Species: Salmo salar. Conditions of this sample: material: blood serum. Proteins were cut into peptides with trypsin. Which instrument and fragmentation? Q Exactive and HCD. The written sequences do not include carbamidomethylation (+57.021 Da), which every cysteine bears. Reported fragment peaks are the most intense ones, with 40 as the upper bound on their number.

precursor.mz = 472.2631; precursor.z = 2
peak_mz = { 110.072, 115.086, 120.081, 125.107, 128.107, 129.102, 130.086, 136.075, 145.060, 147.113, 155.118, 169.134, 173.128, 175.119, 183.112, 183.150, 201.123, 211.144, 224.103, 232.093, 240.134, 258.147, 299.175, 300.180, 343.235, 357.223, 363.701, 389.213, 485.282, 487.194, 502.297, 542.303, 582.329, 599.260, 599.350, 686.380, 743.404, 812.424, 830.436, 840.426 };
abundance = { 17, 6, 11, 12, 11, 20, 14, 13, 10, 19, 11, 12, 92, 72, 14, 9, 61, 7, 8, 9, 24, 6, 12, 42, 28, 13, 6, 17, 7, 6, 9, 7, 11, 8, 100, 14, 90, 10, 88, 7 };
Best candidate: LSGSPLVDR (prob. 0.99)
Modifications: none
Molecular formula: C40H70N12O14
Monoisotopic mass: 942.5134 Da
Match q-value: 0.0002
Stretches of unproven order: V7-D8
Marked peaks: y5 at 599.350; a2 at 173.128; y7 at 743.404; y8 at 830.436; y1 at 175.119; b2 at 201.123; y5++ at 300.180; b3-H2O at 240.134; y3 at 389.213; b2-H2O at 183.112; y6 at 686.380; y5-NH3 at 582.329; y8-H2O at 812.424; int(SG) at 145.060; int(PL-CO) at 183.150; int(SGS) at 232.093; y4 at 502.297; int(PL) at 211.144; b3 at 258.147